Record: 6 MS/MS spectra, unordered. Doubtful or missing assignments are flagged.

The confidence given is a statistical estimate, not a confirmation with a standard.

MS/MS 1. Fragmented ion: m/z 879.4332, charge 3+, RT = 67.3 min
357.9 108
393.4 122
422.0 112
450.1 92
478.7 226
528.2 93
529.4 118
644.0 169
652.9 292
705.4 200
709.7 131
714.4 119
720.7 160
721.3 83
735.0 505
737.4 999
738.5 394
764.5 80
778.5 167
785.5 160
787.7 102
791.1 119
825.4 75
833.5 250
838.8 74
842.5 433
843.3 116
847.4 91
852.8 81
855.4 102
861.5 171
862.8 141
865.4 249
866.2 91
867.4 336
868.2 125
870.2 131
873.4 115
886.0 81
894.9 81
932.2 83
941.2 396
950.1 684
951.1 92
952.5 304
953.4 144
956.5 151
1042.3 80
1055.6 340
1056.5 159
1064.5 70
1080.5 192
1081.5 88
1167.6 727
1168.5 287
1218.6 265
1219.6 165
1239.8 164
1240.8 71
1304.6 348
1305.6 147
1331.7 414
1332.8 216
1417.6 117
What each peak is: 529.4 is b5 | 652.9 is y11^2 | 714.4 is b8 | 735.0 is b16^2 | 737.4 is y6 | 738.5 is y6 13C | 778.5 is b17^2 | 785.5 is b9 | 791.1 is y13^2 | 825.4 is b10-NH3 | 833.5 is b18-H2O^2 | 842.5 is b18^2 or b10 | 847.4 is y7-H2O | 865.4 is y7 | 866.2 is y7 13C | 873.4 is prec-H2O^3 | 886.0 is b19^2 | 941.2 is b20-H2O^2 | 950.1 is b20^2 | 952.5 is y8 | 953.4 is y8 13C | 956.5 is b12 | 1042.3 is b22^2 | 1055.6 is b13 | 1056.5 is b13 13C | 1080.5 is y9 | 1081.5 is y9 13C | 1167.6 is y10 | 1168.5 is y10 13C | 1218.6 is b14 | 1219.6 is b14 13C | 1304.6 is y11 | 1305.6 is y11 13C | 1331.7 is b15 | 1332.8 is b15 13C | 1417.6 is y12
Ranking:
#1 [TMT6plex]-GGAGGAGGAGGGVYLHSQSQPSSQYR via the M+1 peak	99%
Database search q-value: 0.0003
Precursor neutral mass: 2635.278 Da (M+1 peak)

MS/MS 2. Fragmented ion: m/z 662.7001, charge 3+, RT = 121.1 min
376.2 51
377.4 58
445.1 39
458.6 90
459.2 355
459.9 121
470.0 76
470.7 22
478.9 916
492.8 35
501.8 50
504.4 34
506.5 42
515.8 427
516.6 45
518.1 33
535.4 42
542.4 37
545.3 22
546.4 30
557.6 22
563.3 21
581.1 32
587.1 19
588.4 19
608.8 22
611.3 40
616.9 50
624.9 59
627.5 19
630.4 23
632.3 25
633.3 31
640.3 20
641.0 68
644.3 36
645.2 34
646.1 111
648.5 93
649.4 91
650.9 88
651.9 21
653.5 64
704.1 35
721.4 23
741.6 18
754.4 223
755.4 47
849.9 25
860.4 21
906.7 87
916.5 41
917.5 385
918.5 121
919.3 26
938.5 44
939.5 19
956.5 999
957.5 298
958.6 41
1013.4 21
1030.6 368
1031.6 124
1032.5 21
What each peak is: 459.2 is b6^2 | 478.9 is y8^2 | 515.8 is b7^2 | 535.4 is y9^2 | 542.4 is b3 | 616.9 is y10^2 | 630.4 is y5 | 754.4 is b5 | 755.4 is b5 13C | 849.9 is b13^2 | 906.7 is b14^2 | 917.5 is b6 | 918.5 is b6 13C | 956.5 is y8 | 957.5 is y8 13C | 1030.6 is b7 | 1031.6 is b7 13C
Ranking:
#1 [TMT6plex]-IAQPN[Deamidated]YIPTQQDVLR	80%
#2 [TMT6plex]-IAQ[Deamidated]PNYIPTQQDVLR	5%
The fragments leave the site open.
Precursor neutral mass: 1985.078 Da

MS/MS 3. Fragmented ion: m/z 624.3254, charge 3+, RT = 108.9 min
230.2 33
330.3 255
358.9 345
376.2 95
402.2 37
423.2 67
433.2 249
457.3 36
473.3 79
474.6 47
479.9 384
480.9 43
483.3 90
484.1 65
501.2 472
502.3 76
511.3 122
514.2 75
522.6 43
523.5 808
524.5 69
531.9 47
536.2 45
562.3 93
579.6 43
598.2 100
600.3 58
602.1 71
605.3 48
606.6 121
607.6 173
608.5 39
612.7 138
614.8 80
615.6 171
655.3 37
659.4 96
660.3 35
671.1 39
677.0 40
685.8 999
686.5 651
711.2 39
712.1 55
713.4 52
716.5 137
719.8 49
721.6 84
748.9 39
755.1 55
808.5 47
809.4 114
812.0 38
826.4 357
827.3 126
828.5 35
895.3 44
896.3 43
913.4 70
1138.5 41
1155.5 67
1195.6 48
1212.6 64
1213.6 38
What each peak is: 330.3 is y4^2 | 358.9 is y5^2 | 376.2 is y1 | 402.2 is a4 | 423.2 is y6^2 | 433.2 is y2 | 457.3 is b9^2 | 479.9 is y7^2 | 501.2 is b5 | 502.3 is b5 13C | 523.5 is y8^2 | 562.3 is y3 | 598.2 is b6 | 606.6 is b12^2 | 655.3 is b13^2 | 659.4 is y4 | 660.3 is y4 13C | 685.8 is y11^2 | 713.4 is b7 | 716.5 is y5 | 719.8 is b14^2 | 721.6 is y12^2 | 809.4 is b8-NH3 | 826.4 is b8 | 827.3 is b8 13C | 913.4 is b9 | 1138.5 is b11-NH3 | 1155.5 is b11 | 1212.6 is b12 | 1213.6 is b12 13C
Ranking:
#1 VDTNAPDLSLEGPEGK[TMT6plex]	99%
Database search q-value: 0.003
Precursor neutral mass: 1869.954 Da

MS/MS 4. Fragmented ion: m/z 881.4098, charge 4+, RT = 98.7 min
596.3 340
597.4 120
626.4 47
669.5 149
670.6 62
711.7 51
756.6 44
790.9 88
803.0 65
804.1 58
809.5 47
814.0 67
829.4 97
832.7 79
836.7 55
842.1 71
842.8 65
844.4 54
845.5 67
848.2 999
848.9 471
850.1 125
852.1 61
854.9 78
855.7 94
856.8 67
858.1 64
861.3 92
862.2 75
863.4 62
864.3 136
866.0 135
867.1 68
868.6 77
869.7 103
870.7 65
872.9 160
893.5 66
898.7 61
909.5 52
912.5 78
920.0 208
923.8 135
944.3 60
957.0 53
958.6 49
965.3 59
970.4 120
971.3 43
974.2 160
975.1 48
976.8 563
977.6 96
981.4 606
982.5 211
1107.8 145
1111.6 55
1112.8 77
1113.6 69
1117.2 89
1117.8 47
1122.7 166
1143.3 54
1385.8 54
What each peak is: 596.3 is y6 | 597.4 is y6 13C | 809.5 is b6 | 848.2 is y27^3 | 912.5 is y10 | 976.8 is b29^3 or b19^2 | 981.4 is b8 | 982.5 is b8 13C | 1107.8 is y24^2 | 1117.2 is b34^3
Ranking:
#1 [TMT6plex]-GGNFGFGDSR[Dimethyl]GGGGNFGPGPGSNFRGGSDGYGSGR	25%
#2 [TMT6plex]-GGNFGFGDSRGGGGNFGPGPGSNFR[Dimethyl]GGSDGYGSGR	5%
The fragments leave the site open.
Precursor neutral mass: 3521.610 Da

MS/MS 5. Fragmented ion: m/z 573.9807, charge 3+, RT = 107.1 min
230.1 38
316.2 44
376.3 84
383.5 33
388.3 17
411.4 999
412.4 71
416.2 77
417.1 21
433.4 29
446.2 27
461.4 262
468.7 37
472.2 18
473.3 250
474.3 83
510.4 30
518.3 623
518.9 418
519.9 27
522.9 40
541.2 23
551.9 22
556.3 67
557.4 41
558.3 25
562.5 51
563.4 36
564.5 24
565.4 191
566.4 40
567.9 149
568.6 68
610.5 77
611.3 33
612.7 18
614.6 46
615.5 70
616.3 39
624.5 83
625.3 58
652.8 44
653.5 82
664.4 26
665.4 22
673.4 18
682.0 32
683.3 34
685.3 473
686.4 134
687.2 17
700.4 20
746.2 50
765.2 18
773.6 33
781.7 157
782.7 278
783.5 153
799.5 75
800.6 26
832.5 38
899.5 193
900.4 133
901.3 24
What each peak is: 376.3 is y1 | 388.3 is a2 | 416.2 is b2 | 417.1 is b2 13C | 461.4 is b7^2 | 468.7 is y6^2 | 473.3 is y2 | 474.3 is y2 13C | 518.3 is y7^2 | 567.9 is b9^2 | 624.5 is y9^2 or b10^2 | 652.8 is y10^2 | 685.3 is b5 | 686.4 is b5 13C | 700.4 is y4 | 799.5 is y5 | 800.6 is y5 13C
Ranking:
#1 [TMT6plex]-GEGPDVDVNLPK[TMT6plex], carrying a sodium ion in place of a proton (+21.982 Da) at an undetermined site	90%
Precursor neutral mass: 1718.920 Da

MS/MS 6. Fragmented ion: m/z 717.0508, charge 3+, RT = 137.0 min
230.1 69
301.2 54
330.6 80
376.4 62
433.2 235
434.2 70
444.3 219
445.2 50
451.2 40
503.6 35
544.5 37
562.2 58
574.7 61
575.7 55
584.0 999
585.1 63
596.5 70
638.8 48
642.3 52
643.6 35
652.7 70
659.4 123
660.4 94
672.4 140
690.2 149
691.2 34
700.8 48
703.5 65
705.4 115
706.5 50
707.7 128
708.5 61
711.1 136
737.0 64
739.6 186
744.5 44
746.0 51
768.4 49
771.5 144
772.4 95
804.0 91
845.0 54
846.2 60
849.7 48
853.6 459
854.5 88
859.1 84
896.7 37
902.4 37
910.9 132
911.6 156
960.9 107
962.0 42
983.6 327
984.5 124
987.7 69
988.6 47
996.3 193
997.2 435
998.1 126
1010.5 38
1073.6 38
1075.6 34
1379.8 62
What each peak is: 301.2 is a1 | 376.4 is y1 | 433.2 is y2 | 444.3 is b2 | 445.2 is b2 13C | 562.2 is y3 | 584.0 is y9^2 | 659.4 is y4 | 672.4 is b4 | 690.2 is y11^2 | 711.1 is prec-H2O^3 | 737.0 is b12-H2O^2 | 739.6 is y12^2 | 746.0 is b12^2 | 771.5 is b5 | 804.0 is y13^2 | 853.6 is y14^2 | 859.1 is b14^2 | 910.9 is y15^2 | 983.6 is b7 | 984.5 is b7 13C
Ranking:
#1 [TMT6plex]-VDVEVPDVSLEGPEGK[TMT6plex] and a sodium ion in place of a proton (+21.982 Da), position not fixed by the fragments	90%
Precursor neutral mass: 2148.131 Da

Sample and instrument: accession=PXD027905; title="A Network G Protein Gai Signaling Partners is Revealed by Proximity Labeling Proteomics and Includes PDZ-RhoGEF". Organism(s): Homo sapiens. The protein sample was treated with trypsin for digestion. Fragment spectra were generated by CID and measured on Orbitrap Fusion. Low-resolution MS/MS; allow 0.5 m/z on fragment masses.